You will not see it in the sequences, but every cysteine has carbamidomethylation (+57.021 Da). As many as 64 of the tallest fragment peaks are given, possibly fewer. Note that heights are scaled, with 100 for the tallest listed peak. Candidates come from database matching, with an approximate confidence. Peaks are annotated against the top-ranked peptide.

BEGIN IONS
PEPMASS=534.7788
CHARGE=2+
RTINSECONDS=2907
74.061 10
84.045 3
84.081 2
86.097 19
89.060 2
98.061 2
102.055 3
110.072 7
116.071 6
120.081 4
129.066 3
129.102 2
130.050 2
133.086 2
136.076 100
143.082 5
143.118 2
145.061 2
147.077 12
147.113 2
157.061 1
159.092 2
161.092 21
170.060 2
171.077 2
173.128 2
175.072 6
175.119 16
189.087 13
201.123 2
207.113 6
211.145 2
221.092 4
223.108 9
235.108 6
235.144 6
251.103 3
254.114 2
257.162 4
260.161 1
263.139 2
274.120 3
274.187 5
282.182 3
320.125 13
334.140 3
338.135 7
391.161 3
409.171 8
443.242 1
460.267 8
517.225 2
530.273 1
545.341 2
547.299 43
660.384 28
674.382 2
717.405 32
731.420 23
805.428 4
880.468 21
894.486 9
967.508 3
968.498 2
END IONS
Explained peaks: y1 at 175.119 | y2 at 274.187 | y3 at 460.267 | y4 at 547.299 | y5 at 660.384 | y6 at 717.405 | y7 at 880.468 | y8 at 967.508 | b2 at 189.087 | b4 at 409.171 | y2-NH3 at 257.162 | y3-NH3 at 443.242 | y4-NH3 at 530.273 | b2-H2O at 171.077 | b3-H2O at 334.140 | b4-H2O at 391.161 | a1 at 74.061 | a2 at 161.092 | int. IS-CO at 173.128 | int. IS at 201.123 | int. YG at 221.092 | int. SY-CO at 223.108 | int. SY at 251.103 | int. SW at 274.120 | immonium L/I at 86.097 | immonium Y at 136.076 | immonium W at 159.092
Likeliest peptide: TSYGISWVR
Confidence: 99%
Other contenders: n/a
Modified residues: none
Elemental formula: C49H73N13O14
Calculated mass: 1067.5400 Da
Error: +2.9 ppm
Bonds covered: 8 of 8
Precursor neutral mass: 1067.543 Da
Stretches of unproven order: none

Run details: Sample from Homo sapiens. Spectra were acquired by HCD fragmentation.